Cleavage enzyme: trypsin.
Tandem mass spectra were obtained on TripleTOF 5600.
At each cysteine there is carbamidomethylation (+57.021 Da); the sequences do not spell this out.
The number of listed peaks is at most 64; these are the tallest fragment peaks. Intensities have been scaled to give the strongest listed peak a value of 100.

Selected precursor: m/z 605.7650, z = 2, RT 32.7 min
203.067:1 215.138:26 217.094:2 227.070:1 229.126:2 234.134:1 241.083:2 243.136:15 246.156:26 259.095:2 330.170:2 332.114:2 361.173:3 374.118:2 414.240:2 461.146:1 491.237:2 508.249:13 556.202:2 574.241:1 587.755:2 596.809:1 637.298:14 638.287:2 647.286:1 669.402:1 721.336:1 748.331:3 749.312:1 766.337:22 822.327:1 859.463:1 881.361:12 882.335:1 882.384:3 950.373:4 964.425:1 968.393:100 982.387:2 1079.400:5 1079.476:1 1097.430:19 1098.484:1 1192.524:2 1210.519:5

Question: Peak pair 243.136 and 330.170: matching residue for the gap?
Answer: Gap 87.034: serine (S), residue mass 87.032.

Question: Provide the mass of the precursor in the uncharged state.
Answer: Multiplying (m/z − 1.00728) by 2 gives a neutral mass of 1209.515 Da.

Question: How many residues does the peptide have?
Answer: Peptide length = 10 residues.

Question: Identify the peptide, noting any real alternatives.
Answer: LESDEEFDAR
How sure: 99%

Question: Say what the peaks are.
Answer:
m/z 968.39: y8
m/z 246.16: y2
m/z 215.14: a2
m/z 766.34: y6
m/z 1097.43: y9
m/z 243.14: b2
m/z 637.30: y5
m/z 508.25: y4
m/z 881.36: y7
m/z 1210.52: precursor
m/z 950.37: y8-H2O
m/z 748.33: y6-H2O
m/z 229.13: y2-NH3
m/z 330.17: b3
m/z 374.12: internal DEE
m/z 749.31: y6-NH3
m/z 203.07: internal SD
m/z 574.24: b5

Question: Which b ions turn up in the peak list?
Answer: b2, b3 and b5.

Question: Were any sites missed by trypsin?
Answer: No missed cleavages.